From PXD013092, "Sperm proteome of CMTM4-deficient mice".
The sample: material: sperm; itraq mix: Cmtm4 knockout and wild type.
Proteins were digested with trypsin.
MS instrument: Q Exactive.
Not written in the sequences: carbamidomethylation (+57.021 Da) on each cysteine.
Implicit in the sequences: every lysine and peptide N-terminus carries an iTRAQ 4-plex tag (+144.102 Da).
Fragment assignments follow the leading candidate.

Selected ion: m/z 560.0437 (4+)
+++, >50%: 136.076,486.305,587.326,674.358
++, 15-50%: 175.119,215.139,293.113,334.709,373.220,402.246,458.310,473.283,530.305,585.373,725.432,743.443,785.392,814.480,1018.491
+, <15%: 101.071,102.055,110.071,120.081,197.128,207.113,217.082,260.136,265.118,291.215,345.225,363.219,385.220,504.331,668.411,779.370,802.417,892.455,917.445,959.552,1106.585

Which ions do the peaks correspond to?
y1+ 175.119
y3+ 345.225
y4+ 402.246
y5+ 473.283
y6+ 530.305
y7+ 587.326
y8+ 674.358
y9+ 802.417
y10+ 917.445
y11+ 1018.491
b1+ 260.136
b2+ 373.220
b3+ 486.305
b4+ 585.373
b6+ 743.443
b7+ 814.480
b9+ 1106.585
y4-NH3+ 385.220
y9-NH3+ 785.392
b5-H2O+ 668.411
b6-H2O+ 725.432
a3+ 458.310
IT-H2O internal 197.128
IT internal 215.139
TD internal 217.082
YE-CO internal 265.118
YE internal 293.113
imm(Q) 101.071
imm(E) 102.055
imm(Y) 136.076

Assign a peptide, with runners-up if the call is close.
DLLVTGAYEITDQSGGAGGLR - 0.99

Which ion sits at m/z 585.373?
What appears at m/z 585.373 is b4+, namely the first 4 residues (DLLV), charge 1+.

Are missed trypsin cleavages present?
No.

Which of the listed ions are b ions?
b1, b2, b3, b4, b6, b7 and b9.